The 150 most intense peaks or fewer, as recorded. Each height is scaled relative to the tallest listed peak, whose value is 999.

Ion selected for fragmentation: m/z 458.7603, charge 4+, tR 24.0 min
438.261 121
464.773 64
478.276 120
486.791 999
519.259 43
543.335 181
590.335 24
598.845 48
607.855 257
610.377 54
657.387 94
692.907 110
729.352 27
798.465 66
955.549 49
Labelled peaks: y7^2 438.26, y8^2 486.79, y9^2 543.34, y10^2 607.86, y11^2 657.39, y12^2 692.91, b6 519.26, y5-17 610.38, y8-17 955.55, y8-17^2 478.28, y10-18^2 598.85, b8-18 729.35
Proposed peptides:
1. GSGFVAVEIPFTPRAKR [90%]
Molecular formula: C84H134N24O22
Monoisotopic mass: 1831.0105 Da
Mass error: +0.9 ppm
Residues the ladder does not order: G1-V5, F11-R17

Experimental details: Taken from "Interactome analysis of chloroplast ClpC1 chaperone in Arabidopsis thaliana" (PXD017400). Derived from Arabidopsis thaliana. Conditions of this sample: material: rosette leaf, StrepTactin affinity eluate. Enzyme: trypsin. Instrument: Q Exactive.